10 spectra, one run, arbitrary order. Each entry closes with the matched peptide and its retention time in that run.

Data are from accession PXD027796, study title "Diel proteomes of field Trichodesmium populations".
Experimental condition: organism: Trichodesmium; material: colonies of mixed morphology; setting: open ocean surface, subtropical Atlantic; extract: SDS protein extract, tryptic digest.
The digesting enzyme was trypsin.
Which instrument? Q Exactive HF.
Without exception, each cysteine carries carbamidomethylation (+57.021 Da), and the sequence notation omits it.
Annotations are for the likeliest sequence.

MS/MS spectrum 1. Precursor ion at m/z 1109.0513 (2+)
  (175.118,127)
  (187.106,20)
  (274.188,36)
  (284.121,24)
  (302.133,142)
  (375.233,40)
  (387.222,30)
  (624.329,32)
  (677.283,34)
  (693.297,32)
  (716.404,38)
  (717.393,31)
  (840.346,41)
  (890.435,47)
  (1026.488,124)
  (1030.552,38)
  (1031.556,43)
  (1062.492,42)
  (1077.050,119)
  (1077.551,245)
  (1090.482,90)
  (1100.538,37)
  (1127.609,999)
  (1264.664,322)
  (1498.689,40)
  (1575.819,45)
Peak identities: 175.12 y1 +R, 274.19 y2 +V, 375.23 y3 +T, 716.40 y6 +NNL, 1030.55 y9 +NSL, 1127.61 y10 +P, 1264.66 y11 +H, 187.11 b2 +VS, 302.13 b3 +D, 693.30 b6 +LYD, 840.35 b7 +M(ox), 1090.48 b9 +IH, 624.33 y11-17^2, 1575.82 y14-64, 284.12 b3-18, 1026.49 b9-64, 1062.49 a9, 1077.05 p-64^2, 1100.54 p-17^2, 1031.56 y9 iso1, 1077.55 p-64^2 iso1
Potential peptides:
1. VSDLYDM(ox)IHPNSLNNLTVR: 0.99
Elution time: 141.6 minutes

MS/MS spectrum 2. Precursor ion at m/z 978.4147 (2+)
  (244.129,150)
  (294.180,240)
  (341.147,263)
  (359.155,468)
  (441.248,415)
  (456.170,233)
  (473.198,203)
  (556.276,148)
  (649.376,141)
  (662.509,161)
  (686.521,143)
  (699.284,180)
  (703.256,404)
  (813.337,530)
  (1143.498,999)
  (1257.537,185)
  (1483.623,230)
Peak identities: 294.18 y2 +FK, 441.25 y3 +F, 556.28 y4 +D, 1143.50 y9, 1257.54 y10 +N, 1483.62 y12 +PE, 244.13 b2 +KD, 359.16 b3 +D, 473.20 b4 +N, 699.28 b6 +PE, 813.34 b7 +N, 341.15 b3-18, 456.17 b4-17, 703.26 int(PCGCID)
Potential peptides:
1. KDDNPENPCGCIDFFK: 0.99
Elution time: 128.3 minutes

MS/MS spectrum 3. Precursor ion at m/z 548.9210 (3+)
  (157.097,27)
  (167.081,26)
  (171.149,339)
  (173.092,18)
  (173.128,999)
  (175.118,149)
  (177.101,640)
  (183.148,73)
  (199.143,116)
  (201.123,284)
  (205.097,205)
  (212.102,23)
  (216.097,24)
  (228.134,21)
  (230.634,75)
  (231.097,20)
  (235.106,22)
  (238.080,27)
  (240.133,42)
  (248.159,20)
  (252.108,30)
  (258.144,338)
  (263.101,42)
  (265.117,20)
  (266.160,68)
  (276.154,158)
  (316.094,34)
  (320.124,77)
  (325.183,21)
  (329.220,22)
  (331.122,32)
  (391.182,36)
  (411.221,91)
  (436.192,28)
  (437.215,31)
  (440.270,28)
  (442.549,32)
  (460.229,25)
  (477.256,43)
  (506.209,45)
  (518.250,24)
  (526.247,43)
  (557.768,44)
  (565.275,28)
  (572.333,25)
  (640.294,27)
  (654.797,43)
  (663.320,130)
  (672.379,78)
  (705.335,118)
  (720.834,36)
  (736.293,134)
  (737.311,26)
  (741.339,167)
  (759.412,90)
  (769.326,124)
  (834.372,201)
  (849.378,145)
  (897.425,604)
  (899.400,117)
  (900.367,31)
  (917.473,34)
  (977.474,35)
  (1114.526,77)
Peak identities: 276.15 y2 +EK, 391.18 y3 +D, 506.21 y4 +D, 736.29 y6 +TE, 849.38 y7 +I, 977.47 y8 +K, 1114.53 y9 +H, 557.77 y9^2, 663.32 y11^2 +PN, 442.55 y11^3, 720.83 y12^2 +D, 205.10 b2 +GF, 320.12 b3 +D, 258.14 y2-18, 654.80 y11-17^2, 177.10 a2, 477.26 int(PNHK)
Potential peptides:
1. GFDPNHKITEDDEK: 0.99
Elution time: 50.2 minutes

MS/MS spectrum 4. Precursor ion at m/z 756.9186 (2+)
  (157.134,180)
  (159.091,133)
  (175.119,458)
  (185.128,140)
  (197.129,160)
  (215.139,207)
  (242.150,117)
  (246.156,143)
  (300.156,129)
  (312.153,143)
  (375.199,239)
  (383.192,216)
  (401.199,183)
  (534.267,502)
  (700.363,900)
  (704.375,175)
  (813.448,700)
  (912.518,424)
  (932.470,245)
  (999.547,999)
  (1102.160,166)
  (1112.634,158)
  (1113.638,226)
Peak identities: 175.12 y1 +R, 246.16 y2 +A, 375.20 y3 +E, 700.36 y6 +PID, 813.45 y7 +L, 912.52 y8 +V, 999.55 y9 +S, 1112.63 y10 +L, 300.16 b3 +ADI, 401.20 b4 +T, 383.19 b4-18, 197.13 int(IT-18), 215.14 int(IT)
Potential peptides:
1. ADITLSVLPIDEAR: 0.98
Elution time: 162.1 minutes

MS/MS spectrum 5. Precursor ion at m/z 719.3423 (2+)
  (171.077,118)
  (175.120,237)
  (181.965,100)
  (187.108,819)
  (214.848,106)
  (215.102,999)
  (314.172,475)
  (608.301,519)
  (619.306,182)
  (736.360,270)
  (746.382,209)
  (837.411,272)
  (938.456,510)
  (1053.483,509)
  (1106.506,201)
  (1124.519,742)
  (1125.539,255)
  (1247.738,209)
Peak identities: 175.12 y1 +R, 608.30 y6, 736.36 y7 +Q, 837.41 y8 +T, 938.46 y9 +T, 1053.48 y10 +D, 1124.52 y11 +A, 215.10 b2 +DV, 314.17 b3 +V, 1106.51 y11-18, 187.11 a2
Potential peptides:
1. DVVADTTQGSTSTR: 0.99
Elution time: 46.1 minutes

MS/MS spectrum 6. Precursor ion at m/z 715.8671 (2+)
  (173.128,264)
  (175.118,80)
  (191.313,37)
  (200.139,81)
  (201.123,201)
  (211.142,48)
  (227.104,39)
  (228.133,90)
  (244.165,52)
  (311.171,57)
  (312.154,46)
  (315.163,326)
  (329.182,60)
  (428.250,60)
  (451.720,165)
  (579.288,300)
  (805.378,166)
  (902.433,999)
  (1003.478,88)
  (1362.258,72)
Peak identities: 175.12 y1 +R, 579.29 y5, 805.38 y7 +PE, 902.43 y8 +P, 451.72 y8^2, 1003.48 y9 +T, 201.12 b2 +TV, 315.16 b3 +N, 428.25 b4 +L, 173.13 a2, 200.14 int(NL-28), 227.10 int(PE), 228.13 int(NL), 311.17 int(NLT-18), 329.18 int(NLT)
Potential peptides:
1. TVNLTPPEPGSYR: 0.99
Elution time: 101.0 minutes

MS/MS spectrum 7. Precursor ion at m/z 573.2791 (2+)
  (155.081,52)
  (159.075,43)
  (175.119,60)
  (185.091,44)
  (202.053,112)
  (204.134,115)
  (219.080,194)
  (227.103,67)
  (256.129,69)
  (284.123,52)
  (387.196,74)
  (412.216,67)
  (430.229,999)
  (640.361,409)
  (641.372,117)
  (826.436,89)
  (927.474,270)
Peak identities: 204.13 y2 +GK, 430.23 y4 +PE, 640.36 y6 +PL, 826.44 y8 +GE, 927.47 y9 +T, 219.08 b2 +AM(ox), 412.22 y4-18, 155.08 b2-64, 256.13 b3-64, 159.08 int(TG), 227.10 int(EP), 284.12 int(GEP)
Potential peptides:
1. AM(ox)TGEPLPEGK: 0.99
Elution time: 44.4 minutes

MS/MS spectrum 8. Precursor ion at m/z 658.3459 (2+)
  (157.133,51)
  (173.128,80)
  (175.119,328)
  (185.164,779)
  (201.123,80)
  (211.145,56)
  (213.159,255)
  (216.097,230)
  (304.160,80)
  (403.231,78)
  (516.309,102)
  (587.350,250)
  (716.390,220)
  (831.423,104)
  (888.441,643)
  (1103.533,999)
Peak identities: 175.12 y1 +R, 304.16 y2 +E, 403.23 y3 +V, 516.31 y4 +L, 587.35 y5 +A, 716.39 y6 +E, 831.42 y7 +D, 888.44 y8 +G, 1103.53 y10 +SQ, 213.16 b2 +VI, 185.16 a2, 173.13 int(IS-28), 201.12 int(IS), 216.10 int(SQ)
Potential peptides:
1. VISQGDEALVER: 0.99
Elution time: 77.0 minutes

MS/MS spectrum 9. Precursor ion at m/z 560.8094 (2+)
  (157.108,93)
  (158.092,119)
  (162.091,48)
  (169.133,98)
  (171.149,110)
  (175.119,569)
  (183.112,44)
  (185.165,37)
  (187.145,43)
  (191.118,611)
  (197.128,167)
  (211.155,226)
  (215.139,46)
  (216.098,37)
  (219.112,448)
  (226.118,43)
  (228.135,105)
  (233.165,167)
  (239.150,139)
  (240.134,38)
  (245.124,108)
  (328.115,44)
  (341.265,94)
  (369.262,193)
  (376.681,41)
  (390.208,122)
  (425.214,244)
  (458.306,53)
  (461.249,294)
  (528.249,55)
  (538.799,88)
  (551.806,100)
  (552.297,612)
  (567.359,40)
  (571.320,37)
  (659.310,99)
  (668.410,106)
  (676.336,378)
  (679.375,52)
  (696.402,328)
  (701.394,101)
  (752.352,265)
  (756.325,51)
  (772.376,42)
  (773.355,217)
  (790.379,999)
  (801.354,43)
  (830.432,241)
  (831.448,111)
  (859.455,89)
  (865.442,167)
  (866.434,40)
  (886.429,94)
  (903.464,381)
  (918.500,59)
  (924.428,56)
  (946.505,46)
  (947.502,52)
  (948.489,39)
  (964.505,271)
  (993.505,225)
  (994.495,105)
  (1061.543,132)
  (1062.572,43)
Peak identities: 175.12 y1 +R, 425.21 y3 +YS, 752.35 y6 +PTE, 376.68 y6^2, 865.44 y7 +L, 964.51 y8 +V, 369.26 b3 +RVL, 567.36 b5 +PT, 696.40 b6 +E, 859.46 b7 +Y, 946.51 b8 +S, 157.11 y1-18, 158.09 y1-17, 245.12 y2-17, 239.15 b2-17, 679.38 b6-17, 341.27 a3, 668.41 a6, 918.50 a8, 551.81 p-18^2, 552.30 p-17^2, 947.50 b8 iso1
Potential peptides:
1. RVLPTEYSR: 0.99
Elution time: 51.5 minutes

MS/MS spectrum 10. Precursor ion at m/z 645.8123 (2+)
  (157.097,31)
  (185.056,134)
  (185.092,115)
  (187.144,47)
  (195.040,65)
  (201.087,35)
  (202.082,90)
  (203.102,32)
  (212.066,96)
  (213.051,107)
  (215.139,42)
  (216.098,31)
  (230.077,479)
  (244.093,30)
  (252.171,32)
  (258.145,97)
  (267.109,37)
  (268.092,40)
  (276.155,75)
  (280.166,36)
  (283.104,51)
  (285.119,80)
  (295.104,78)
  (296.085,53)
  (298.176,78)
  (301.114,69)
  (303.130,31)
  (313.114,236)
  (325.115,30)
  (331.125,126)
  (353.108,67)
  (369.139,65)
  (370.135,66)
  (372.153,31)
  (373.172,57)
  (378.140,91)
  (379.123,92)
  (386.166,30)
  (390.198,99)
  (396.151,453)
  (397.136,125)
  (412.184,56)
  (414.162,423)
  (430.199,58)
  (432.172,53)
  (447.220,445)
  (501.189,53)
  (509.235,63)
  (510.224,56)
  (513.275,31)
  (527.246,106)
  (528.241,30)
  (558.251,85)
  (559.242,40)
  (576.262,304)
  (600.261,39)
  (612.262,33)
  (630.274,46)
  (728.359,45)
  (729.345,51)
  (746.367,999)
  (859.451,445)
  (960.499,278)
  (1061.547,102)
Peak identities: 276.16 y2 +EK, 390.20 y3 +N, 447.22 y4 +G, 576.26 y5 +E, 746.37 y7 +VA, 859.45 y8 +I, 960.50 y9 +T, 1061.55 y10 +T, 230.08 b2 +DN, 331.13 b3 +T, 432.17 b4 +T, 258.15 y2-18, 373.17 y3-17, 558.25 y5-18, 630.27 y6-17, 728.36 y7-18, 729.35 y7-17, 212.07 b2-18, 213.05 b2-17, 313.11 b3-18, 414.16 b4-18, 527.25 b5-18, 202.08 a2, 303.13 a3, 185.09 int(TT-18), 187.14 int(TI-28), 201.09 int(AE), 203.10 int(TT), 215.14 int(TI), 216.10 int(NT), 244.09 int(NE), 283.10 int(EGN-18), 301.11 int(EGN), 372.15 int(AEGN)
Potential peptides:
1. DNTTIVAEGNEK: 0.99
Elution time: 45.8 minutes